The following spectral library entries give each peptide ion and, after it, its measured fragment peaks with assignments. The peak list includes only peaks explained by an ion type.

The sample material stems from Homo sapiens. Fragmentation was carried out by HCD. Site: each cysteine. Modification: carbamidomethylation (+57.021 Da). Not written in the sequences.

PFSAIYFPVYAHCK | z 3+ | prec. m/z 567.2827
110.07,10 "imm(H)"
120.08,100 "imm(F)"
136.08,44 "imm(Y)"
147.11,3 "y_1"
169.13,16 "PV-CO internal"
197.13,7 "PV internal"
209.10,6 "AH internal"
217.10,3 "FS-H2O internal"
217.13,25 "a_2"
235.11,6 "FS internal"
245.13,11 "b_2"
272.16,9 "SAI internal"
289.13,3 "y_2-H2O"
298.10,9 "HC internal"
307.14,20 "y_2"
314.15,9 "b_3-H2O"
332.16,11 "b_3"
360.19,7 "PVY internal"
369.13,7 "AHC internal"
372.17,9 "YAH internal"
385.19,16 "b_4-H2O"
403.20,30 "b_4"
431.23,6 "PVYA internal"
444.20,26 "y_3"
488.29,8 "a_5"
498.27,5 "b_5-H2O"
515.24,11 "y_4"
516.28,20 "b_5"
651.35,7 "a_6"
661.33,3 "b_6-H2O"
678.30,28 "y_5"
679.35,12 "b_6"
728.32,6 "PVYAHC internal"
777.37,14 "y_6"
874.42,27 "y_7"
Confidence: 99%